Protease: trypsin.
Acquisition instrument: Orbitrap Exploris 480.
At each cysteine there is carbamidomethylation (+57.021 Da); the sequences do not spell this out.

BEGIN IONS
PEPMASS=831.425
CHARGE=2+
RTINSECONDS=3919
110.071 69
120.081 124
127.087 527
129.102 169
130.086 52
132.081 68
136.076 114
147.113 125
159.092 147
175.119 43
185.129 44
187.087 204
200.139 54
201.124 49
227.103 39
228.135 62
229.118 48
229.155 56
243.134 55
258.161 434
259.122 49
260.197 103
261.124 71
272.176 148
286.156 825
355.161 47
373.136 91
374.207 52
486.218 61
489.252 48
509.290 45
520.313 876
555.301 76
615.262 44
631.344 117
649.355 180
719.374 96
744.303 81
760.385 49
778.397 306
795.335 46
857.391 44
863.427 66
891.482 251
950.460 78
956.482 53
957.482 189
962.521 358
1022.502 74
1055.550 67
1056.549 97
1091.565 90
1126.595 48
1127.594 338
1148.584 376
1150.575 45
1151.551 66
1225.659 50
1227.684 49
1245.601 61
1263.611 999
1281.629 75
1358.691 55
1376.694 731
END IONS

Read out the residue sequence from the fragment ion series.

Precursor m/z 831.425, charge 2+, neutral mass 1660.835 Da.

From a start of water plus a proton (19.018), the y ions read from the C-terminal end:
y1 147.113: +128.095 = K
y2 260.197: +113.084 = L/I
y4 520.313: +260.116 = a gap (could be L/I + M(+15.99), or P + Y, in either order)
y5 649.355: +129.042 = E
y6 778.397: +129.042 = E
y7 891.482: +113.085 = L/I
y8 962.521: +71.039 = A
y9 1091.565: +129.044 = E
y10 1148.584: +57.019 = G
y11 1263.611: +115.027 = a gap consistent with D
y12 1376.694: +113.083 = L/I
Final y -> MH+: 285.15 = a gap (could be E + R, or V + W, in either order)

Partial sequence: [285.15]L[115.027]GEALEE[260.116]LK. L = Leu or Ile.

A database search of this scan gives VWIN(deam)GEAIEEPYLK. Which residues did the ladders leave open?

Gap 285.15 -> VW (285.148)
Gap 115.027 -> N(deam) (115.027)
Gap 260.116 -> PY (260.116)
Its calculated mass is 1660.835 Da, and the precursor gives 1660.835.

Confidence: almost certain, 99%
Identified fragments:
* 147.113 = y1 +K
* 260.197 = y2 +L
* 520.313 = y4 +PY
* 649.355 = y5 +E
* 778.397 = y6 +E
* 891.482 = y7 +I
* 962.521 = y8 +A
* 1091.565 = y9 +E
* 1148.584 = y10 +G
* 1263.611 = y11 +N(deam)
* 1376.694 = y12 +I
* 286.156 = b2 +VW
* 129.102 = y1-H2O
* 130.086 = y1-NH3
* 631.344 = y5-H2O
* 760.385 = y6-H2O
* 1245.601 = y11-H2O
* 1358.691 = y12-H2O
* 258.161 = a2
* 185.129 = internal AI
* 201.124 = internal IN(deam)-CO
* 227.103 = internal EP
* 229.118 = internal IN(deam)
* 243.134 = internal IE
* 261.124 = internal PY
* 373.136 = internal N(deam)GEA
* 374.207 = internal PYL
* 136.076 = Imm-Y
* 159.092 = Imm-W